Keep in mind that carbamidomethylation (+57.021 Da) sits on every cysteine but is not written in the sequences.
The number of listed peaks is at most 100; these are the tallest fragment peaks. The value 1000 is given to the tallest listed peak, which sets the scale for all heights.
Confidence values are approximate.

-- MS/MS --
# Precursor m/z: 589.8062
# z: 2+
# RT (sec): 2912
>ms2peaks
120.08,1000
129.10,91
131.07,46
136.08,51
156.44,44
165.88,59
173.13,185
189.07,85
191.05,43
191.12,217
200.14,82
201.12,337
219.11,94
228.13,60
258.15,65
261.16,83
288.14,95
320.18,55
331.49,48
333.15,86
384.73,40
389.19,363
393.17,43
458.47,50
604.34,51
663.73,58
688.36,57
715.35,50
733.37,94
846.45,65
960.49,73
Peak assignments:
y2+: 261.16
y6+: 733.37
y7+: 846.45
y8+: 960.49
b2+: 219.11
b3+: 333.15
y1-H2O+: 129.10
a2+: 191.12
int NI-CO: 200.14
int NI: 228.13
immonium F: 120.08
Proposed sequence: FANIEETLNK - 0.75; or something else - 0.25
Measured neutral mass: 1177.598 Da

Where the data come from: The biological material was derived from Bacillus amyloliquefaciens. Protein digestion was performed with trypsin. The mass spectrometer was Q Exactive.